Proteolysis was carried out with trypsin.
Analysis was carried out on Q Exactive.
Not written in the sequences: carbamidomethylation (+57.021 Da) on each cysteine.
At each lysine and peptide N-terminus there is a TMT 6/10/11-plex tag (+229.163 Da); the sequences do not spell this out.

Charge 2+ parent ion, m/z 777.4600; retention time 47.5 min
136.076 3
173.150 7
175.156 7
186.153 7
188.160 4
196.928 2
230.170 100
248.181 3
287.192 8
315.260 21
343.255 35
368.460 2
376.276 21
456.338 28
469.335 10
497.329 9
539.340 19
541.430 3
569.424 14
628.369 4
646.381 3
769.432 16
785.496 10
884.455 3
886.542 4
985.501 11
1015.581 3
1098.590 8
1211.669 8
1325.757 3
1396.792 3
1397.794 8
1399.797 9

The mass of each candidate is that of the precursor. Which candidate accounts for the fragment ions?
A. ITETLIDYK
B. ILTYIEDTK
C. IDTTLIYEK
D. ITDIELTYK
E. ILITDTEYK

E
The counts of b and y ions that match are 5 for A, 5 for B, 4 for C, 5 for D and 13 for E.

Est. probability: 0.99
Ions assigned: 376.276 -> y1 +K | 539.340 -> y2 +Y | 769.432 -> y4 +TE | 884.455 -> y5 +D | 985.501 -> y6 +T | 1098.590 -> y7 +I | 1211.669 -> y8 +L | 343.255 -> b1 +I | 456.338 -> b2 +L | 569.424 -> b3 +I | 785.496 -> b5 +TD | 886.542 -> b6 +T | 1015.581 -> b7 +E | 315.260 -> a1 | 541.430 -> a3 | 136.076 -> Imm-Y | 230.170 -> cleaved tag